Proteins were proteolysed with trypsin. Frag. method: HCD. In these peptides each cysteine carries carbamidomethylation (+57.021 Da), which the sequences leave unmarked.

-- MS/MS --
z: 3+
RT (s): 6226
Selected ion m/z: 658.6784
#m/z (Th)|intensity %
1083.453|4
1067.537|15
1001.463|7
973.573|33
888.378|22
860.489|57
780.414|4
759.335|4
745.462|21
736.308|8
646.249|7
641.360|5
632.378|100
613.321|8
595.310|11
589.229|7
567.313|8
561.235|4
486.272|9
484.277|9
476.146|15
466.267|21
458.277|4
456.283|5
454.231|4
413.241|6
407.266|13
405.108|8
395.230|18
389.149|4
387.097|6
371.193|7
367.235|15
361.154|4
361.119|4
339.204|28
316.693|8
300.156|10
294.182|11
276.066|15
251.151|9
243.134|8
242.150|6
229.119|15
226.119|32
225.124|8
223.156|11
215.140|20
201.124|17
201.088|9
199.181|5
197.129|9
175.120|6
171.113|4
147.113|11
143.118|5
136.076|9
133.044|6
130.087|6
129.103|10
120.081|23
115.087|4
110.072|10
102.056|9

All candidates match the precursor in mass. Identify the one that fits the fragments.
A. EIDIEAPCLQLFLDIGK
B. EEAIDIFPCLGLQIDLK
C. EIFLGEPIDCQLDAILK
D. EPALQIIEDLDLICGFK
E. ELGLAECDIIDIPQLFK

ELGLAECDIIDIPQLFK (E). Matched b and y ions per candidate: 2 for A, 1 for B, 2 for C, 2 for D and 15 for E.

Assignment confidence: 99%
Peak assignments: 147.113 = y1+; 294.182 = y2+; 407.266 = y3+; 632.378 = y5+; 316.693 = y5++; 745.462 = y6+; 860.489 = y7+; 973.573 = y8+; 243.134 = b2+; 300.156 = b3+; 413.241 = b4+; 484.277 = b5+; 613.321 = b6+; 888.378 = b8+; 1001.463 = b9+; 129.103 = y1-H2O+; 130.087 = y1-NH3+; 225.124 = b2-H2O+; 395.230 = b4-H2O+; 466.267 = b5-H2O+; 595.310 = b6-H2O+; 102.056 = a1+; 215.140 = a2+; 456.283 = a5+; 143.118 = internal-LG-CO; 171.113 = internal-LG; 201.088 = internal-AE; 201.124 = internal-DI-CO; 226.119 = internal-PQ; 229.119 = internal-DI; 242.150 = internal-QL; 276.066 = internal-CD; 339.204 = internal-IPQ; 361.119 = internal-AEC; 371.193 = internal-GLAE; 387.097 = internal-ECD-H2O; 389.149 = internal-CDI; 405.108 = internal-ECD; 454.231 = internal-DIPQ; 476.146 = internal-AECD; 486.272 = internal-PQLF; 120.081 = imm. F; 133.044 = imm. C(cam)